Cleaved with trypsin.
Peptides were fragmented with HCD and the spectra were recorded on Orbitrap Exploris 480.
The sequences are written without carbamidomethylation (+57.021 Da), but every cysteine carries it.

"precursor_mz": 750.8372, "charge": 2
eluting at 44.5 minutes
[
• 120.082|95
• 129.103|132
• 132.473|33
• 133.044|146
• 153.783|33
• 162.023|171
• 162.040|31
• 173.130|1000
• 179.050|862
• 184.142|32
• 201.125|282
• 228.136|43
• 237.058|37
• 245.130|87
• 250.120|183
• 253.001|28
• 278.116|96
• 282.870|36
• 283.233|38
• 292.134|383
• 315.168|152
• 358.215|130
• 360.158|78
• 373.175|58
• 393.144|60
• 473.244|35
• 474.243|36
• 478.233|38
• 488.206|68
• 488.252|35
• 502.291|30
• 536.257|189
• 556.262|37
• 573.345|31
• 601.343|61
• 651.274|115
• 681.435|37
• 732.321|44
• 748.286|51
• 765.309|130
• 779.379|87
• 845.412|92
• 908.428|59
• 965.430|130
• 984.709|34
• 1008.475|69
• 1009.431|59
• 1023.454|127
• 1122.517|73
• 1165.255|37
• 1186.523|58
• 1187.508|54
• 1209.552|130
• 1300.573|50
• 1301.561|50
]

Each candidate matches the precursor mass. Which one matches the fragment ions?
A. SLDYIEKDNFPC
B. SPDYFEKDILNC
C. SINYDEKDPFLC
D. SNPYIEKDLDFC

Candidate C. Count of matched b and y ions: 3 for A, 1 for B, 12 for C and 1 for D.

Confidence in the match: very strong
Peak assignments: immonium F at 120.082, immonium C(cam) at 133.044, a2 at 173.130, y1 at 179.050, b2 at 201.125, internal IN at 228.136, internal PF at 245.130, internal NY-CO at 250.120, internal NY at 278.116, y2 at 292.134, b3 at 315.168, internal PFL at 358.215, internal DPF at 360.158, internal DEK at 373.175, internal NYD at 393.144, internal DPFL at 473.244, b4 at 478.233, internal DEKD at 488.206, internal KDPF at 488.252, y4 at 536.257, y6 at 779.379, y7 at 908.428, b8 at 965.430, y8 at 1023.454, y9 at 1186.523, b10 at 1209.552